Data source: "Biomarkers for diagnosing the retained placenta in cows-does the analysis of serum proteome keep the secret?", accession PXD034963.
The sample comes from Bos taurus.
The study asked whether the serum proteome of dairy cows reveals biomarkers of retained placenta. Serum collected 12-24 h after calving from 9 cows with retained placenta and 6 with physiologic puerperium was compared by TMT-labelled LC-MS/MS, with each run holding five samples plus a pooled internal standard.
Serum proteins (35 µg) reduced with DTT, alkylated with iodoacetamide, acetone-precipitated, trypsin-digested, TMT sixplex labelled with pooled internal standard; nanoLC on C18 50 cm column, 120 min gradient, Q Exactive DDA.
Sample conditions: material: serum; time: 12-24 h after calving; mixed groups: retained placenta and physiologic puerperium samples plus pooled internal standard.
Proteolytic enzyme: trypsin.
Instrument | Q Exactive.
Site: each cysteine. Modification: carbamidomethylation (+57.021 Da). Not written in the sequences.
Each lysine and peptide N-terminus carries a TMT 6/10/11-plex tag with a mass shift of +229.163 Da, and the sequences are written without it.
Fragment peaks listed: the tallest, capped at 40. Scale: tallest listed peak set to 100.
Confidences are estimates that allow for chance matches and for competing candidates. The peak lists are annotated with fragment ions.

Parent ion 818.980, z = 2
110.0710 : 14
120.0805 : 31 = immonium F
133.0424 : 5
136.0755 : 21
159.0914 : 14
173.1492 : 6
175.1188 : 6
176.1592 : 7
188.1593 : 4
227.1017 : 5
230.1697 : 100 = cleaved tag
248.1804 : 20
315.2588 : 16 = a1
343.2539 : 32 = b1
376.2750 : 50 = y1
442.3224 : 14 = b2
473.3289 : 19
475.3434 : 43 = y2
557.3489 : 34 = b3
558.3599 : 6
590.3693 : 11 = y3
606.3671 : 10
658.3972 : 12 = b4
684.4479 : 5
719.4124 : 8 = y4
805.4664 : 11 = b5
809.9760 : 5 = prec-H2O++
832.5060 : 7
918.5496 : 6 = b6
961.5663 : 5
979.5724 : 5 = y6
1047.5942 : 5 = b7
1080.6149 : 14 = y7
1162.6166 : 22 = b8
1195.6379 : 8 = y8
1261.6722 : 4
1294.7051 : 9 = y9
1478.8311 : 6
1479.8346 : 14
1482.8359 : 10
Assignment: LVDTFLEDVK
Match probability: 99%
Formula: C70[13C]8H127N13[15N]2O22
Theoretical neutral mass: 1635.9489 Da
Bond coverage: 9 of 9
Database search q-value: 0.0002
From protein: Alpha-1-antiproteinase (SERPINA1, P34955)
Taxon: Bos taurus
Observed mass: 1635.945 Da